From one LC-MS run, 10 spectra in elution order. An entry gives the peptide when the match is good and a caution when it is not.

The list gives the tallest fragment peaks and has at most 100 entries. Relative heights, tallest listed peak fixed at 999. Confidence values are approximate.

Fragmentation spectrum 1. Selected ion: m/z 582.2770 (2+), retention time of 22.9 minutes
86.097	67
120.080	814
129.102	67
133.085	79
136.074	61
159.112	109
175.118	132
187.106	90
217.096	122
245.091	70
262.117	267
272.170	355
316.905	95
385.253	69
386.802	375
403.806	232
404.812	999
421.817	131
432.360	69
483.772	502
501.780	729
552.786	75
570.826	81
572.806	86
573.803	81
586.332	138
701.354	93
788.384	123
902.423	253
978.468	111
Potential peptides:
  FNNSN[Deamidated]NSIPR | 95%
Cleavages seen: 7 of 9 | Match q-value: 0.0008 | Residues the ladder does not order: F1-N2, N6-S7
What each peak is: y1 (175.118) | y2 (272.170) | y3 (385.253) | y5 (586.332) | y6 (701.354) | y7 (788.384) | y8 (902.423) | b2 (262.117) | b2-NH3 (245.091) | imm L/I (86.097) | imm F (120.080)

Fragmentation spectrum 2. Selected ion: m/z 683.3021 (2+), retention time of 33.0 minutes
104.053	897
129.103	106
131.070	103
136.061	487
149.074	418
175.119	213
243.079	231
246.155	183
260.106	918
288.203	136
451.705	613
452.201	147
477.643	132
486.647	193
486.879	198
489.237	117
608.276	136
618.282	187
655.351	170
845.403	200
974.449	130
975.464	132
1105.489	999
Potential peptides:
  MQMENIENEAR at M+1 | 99%
Cleavages seen: 7 of 10 | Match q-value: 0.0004 | Residues the ladder does not order: M1-Q2, N5-I6, N8-E9
What each peak is: y1 (175.119) | y2 (246.155) | y4 (489.237) | y5 (618.282) | y7 (845.403) | y8 (974.449) | y9 (1105.489) | b2 (260.106) | y10-H2O++ (608.276) | b2-NH3 (243.079) | imm M (104.053)

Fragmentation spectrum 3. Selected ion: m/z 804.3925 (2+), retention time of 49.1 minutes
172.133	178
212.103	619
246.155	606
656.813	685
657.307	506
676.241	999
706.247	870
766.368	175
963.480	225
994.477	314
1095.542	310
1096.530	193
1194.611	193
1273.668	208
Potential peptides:
  NSPNVTDIEYIDAR at M+1 | 90%
Cleavages seen: 5 of 13 | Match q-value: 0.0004 | Residues the ladder does not order: N1-N4, D7-I8, E9-D12, A13-R14
What each peak is: y2 (246.155) | y6 (766.368) | y8 (994.477) | y9 (1095.542) | y10 (1194.611)

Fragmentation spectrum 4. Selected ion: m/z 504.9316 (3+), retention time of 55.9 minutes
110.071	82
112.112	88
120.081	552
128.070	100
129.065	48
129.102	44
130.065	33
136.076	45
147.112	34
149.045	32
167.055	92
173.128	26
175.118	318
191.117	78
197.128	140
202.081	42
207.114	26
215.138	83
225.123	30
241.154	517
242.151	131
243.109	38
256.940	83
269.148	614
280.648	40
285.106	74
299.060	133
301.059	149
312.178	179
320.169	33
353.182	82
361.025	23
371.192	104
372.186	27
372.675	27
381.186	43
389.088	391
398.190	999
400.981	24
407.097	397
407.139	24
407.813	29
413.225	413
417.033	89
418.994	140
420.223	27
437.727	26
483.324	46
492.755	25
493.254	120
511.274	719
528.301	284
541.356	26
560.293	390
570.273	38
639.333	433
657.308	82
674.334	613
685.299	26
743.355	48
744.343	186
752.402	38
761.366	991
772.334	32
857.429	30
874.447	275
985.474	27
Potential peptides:
  [Delta:H(2)C(2)]-LEELQISNFTHR | 90%
Cleavages seen: 10 of 11 | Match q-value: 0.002 | Residues the ladder does not order: L1-E2
What each peak is: y1 (175.118) | y2 (312.178) | y3 (413.225) | y3++ (207.114) | y4 (560.293) | y4++ (280.648) | y5 (674.334) | y6 (761.366) | y6++ (381.186) | y7 (874.447) | y7++ (437.727) | b2 (269.148) | b3 (398.190) | b4 (511.274) | b5 (639.333) | y5-NH3 (657.308) | y6-H2O (743.355) | y6-NH3 (744.343) | y6-H2O++ (372.186) | y6-NH3++ (372.675) | y7-NH3 (857.429) | y8-NH3 (985.474) | y8-H2O++ (492.755) | a1 (112.112) | a2 (241.154) | internal SN (202.081) | internal LQ (242.151) | internal ELQ-H2O (353.182) | internal ELQ (371.192) | imm H (110.071) | imm F (120.081)

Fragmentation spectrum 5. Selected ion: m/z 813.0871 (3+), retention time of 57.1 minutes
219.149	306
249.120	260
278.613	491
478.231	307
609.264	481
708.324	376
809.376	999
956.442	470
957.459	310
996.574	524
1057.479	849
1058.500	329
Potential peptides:
  ASKPITGIIDPTGQTFTVMTSDR at M+1 | 90%
Cleavages seen: 7 of 22 | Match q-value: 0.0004 | Residues the ladder does not order: A1-D10, P11-Q14, T20-R23
What each peak is: y4 (478.231) | y5 (609.264) | y6 (708.324) | y7 (809.376) | y8 (956.442) | y9 (1057.479) | b10 (996.574) | internal TF (249.120)

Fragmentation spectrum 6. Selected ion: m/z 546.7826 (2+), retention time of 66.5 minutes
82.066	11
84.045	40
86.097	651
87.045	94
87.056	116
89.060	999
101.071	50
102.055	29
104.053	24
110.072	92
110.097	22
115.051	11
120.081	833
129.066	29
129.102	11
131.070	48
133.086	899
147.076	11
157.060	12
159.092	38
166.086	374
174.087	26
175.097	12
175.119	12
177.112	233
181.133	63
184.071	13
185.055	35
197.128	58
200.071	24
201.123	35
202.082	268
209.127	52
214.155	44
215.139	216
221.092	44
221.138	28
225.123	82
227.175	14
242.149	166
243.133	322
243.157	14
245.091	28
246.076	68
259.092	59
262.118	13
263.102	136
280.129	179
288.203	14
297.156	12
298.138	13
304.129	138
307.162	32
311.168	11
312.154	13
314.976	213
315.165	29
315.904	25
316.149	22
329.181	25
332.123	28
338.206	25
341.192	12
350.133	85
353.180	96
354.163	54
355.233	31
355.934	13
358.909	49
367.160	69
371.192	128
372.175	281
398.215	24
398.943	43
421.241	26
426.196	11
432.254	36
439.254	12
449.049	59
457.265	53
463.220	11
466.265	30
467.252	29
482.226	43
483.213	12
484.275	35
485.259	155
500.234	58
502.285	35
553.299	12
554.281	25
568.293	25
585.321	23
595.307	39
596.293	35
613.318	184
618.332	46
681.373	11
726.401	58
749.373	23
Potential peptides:
  LEELQISNF | 99%
Cleavages seen: 7 of 8 | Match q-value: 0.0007 | Cleavage: one end was not made by the enzyme | Residues the ladder does not order: L1-E2
What each peak is: y1 (166.086) | y2 (280.129) | y3 (367.160) | b2 (243.133) | b3 (372.175) | b4 (485.259) | b5 (613.318) | b6 (726.401) | y2-H2O (262.118) | y2-NH3 (263.102) | y3-NH3 (350.133) | y4-NH3 (463.220) | b2-H2O (225.123) | b3-H2O (354.163) | b4-H2O (467.252) | b5-H2O (595.307) | b5-NH3 (596.293) | a2 (215.139) | a4 (457.265) | a5 (585.321) | internal SN-CO (174.087) | internal SN-H2O (184.071) | internal IS (201.123) | internal SN (202.082) | internal LQ-CO (214.155) | internal LQ (242.149) | internal EE (259.092) | internal ISN-H2O (297.156) | internal QIS-H2O (311.168) | internal ISN (315.165) | internal QIS (329.181) | internal ELQ-H2O (353.180) | internal LQI (355.233) | internal ELQ (371.192) | internal ELQI (484.275) | internal EELQ (500.234) | imm E-H2O (84.045) | imm L/I (86.097) | imm N (87.056) | imm Q (101.071) | imm E (102.055) | imm F (120.081)

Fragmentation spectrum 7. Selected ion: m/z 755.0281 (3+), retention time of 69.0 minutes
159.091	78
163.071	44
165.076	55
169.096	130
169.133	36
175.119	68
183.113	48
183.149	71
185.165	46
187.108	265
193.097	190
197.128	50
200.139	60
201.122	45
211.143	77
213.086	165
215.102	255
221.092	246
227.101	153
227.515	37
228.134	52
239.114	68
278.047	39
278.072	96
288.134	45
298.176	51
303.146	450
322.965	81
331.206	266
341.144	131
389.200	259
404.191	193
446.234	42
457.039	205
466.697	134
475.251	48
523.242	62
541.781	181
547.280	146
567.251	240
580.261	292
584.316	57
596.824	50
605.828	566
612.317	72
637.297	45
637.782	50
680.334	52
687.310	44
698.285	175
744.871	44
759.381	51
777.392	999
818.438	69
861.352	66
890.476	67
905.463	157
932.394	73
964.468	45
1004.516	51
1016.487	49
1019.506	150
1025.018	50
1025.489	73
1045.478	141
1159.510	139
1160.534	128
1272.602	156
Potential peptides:
  VDPDQYGHYALNLPIYTHF | 90%
Cleavages seen: 9 of 18 | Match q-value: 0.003 | Cleavage: one end was not made by the enzyme | Residues the ladder does not order: V1-D2, P3-G7, H8-L11, H18-F19
What each peak is: y2 (303.146) | y3 (404.191) | y4 (567.251) | y5 (680.334) | y6 (777.392) | y6++ (389.200) | y7 (890.476) | y8 (1004.516) | y12++ (744.871) | b2 (215.102) | b12++ (687.310) | y6-H2O (759.381) | y17-NH3++ (1016.487) | a2 (187.108) | internal PDQ (341.144) | internal PIYT (475.251) | internal PDQYGH (698.285)

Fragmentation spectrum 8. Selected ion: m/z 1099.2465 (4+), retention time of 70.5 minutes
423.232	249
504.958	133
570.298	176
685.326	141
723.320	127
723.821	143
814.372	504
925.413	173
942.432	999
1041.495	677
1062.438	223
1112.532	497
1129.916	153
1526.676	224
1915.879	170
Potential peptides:
  NDPESFDKEPTADLDISANGFTISSSQGNDQAVQEDFFTR at M+1 | 60%
  NDPESFDKEPTADLDISAN[Deamidated]GFTISSSQGNDQAVQEDFFTR | 30%
A deamidated peptide is hard to tell from a heavier isotope of the unmodified one.
What each peak is (first sequence): y3 (423.232) | y4 (570.298) | y5 (685.326) | y6 (814.372) | y7 (942.432) | y8 (1041.495) | y9 (1112.532) | y13 (1526.676) | b9 (1062.438) | y7-NH3 (925.413)

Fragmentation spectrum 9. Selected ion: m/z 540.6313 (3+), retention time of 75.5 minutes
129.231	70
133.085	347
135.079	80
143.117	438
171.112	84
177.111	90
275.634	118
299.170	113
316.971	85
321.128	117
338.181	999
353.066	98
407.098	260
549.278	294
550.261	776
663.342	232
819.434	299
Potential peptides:
  GIQIEFLGVLPN[Deamidated]YR | 90%
Cleavages seen: 6 of 13 | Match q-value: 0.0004 | Residues the ladder does not order: G1-I2, I4-L7, G8-V9, P11-N12, Y13-R14
What each peak is: y2 (338.181) | y4 (550.261) | y4++ (275.634) | y5 (663.342) | y7 (819.434) | b2 (171.112) | b3 (299.170) | a2 (143.117)

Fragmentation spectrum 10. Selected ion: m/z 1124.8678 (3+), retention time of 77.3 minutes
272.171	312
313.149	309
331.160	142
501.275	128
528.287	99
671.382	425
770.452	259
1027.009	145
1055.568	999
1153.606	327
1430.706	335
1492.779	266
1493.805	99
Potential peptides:
  TTQVPQFLYEAGFGAEDSPDYPGMVGITQPR at M+1 | 60%
What each peak is: y2 (272.171) | y4 (501.275) | y6 (671.382) | y7 (770.452) | y10 (1055.568) | y10++ (528.287) | y13 (1430.706) | b3 (331.160) | b3-H2O (313.149)

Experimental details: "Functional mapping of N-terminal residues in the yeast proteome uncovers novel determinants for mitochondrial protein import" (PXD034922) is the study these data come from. The sample under study is from Saccharomyces cerevisiae. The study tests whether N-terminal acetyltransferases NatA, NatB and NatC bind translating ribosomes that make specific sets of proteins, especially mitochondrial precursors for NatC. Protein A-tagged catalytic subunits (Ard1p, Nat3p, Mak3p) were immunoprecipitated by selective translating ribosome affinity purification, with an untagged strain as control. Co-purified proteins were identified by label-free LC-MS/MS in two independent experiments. Sample conditions: strain: BY4741; material: cells; genotype: ARD1-protein A tagged; treatment: bait Ard1p (NatA); extract: IgG affinity purification of translating ribosomes (sel-TRAP). Digest: trypsin. Instrument and fragmentation method: Q Exactive, HCD.